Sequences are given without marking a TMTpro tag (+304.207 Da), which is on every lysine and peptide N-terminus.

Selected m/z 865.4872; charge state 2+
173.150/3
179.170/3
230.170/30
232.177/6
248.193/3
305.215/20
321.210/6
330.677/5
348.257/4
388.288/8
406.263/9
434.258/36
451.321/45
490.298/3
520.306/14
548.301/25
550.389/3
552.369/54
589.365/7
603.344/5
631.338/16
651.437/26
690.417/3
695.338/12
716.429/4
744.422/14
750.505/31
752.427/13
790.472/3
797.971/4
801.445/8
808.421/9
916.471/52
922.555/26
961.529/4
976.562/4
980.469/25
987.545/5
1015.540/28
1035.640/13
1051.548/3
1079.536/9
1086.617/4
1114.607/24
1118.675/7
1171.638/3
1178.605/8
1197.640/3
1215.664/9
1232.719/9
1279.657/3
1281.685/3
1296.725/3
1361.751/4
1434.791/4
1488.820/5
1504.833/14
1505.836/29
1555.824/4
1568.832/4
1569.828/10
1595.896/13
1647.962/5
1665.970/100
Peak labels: y1 +K (451.321); y2 +T (552.369); y3 +V (651.437); y4 +V (750.505); y6 +GD (922.555); y7 +L (1035.640); y9 +NM(+15.99) (1296.725); b1 +E (434.258); b2 +N (548.301); b3 +M(+15.99) (695.338); b4 +L (808.421); b6 +GD (980.469); b7 +V (1079.536); b8 +V (1178.605); b9 +T (1279.657); y8-CH4SO (1118.675); y9-CH4SO (1232.719); b3-CH4SO (631.338); b4-CH4SO (744.422); b5-CH4SO (801.445); b6-CH4SO (916.471); b7-CH4SO (1015.540); b8-CH4SO (1114.607); b9-CH4SO (1215.664); a1 (406.263); a2 (520.306); a7 (1051.548); cleaved tag (305.215)
Best match: ENM(+15.99)LGDVVTK (99%)
Calculated mass: 1728.9577 Da
Precursor error: +1.2 ppm
Explained intensity: 62%
Backbone bonds with an ion: 8 of 9
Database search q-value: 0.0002
From protein: Sterile alpha motif domain-containing protein 9-like (Samd9l, Q69Z37)
Residues: 135-144
Measured neutral mass: 1728.960 Da
Residues whose order the peaks leave open: G5-D6

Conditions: This sample is of Mus musculus origin. Recorded for this sample: strain: C57BL/6J; genotype: wild type; mixed in run: ages 6, 15, 24 and 30 months. Proteins were cut into peptides with trypsin. Acquisition instrument: Orbitrap Fusion Lumos.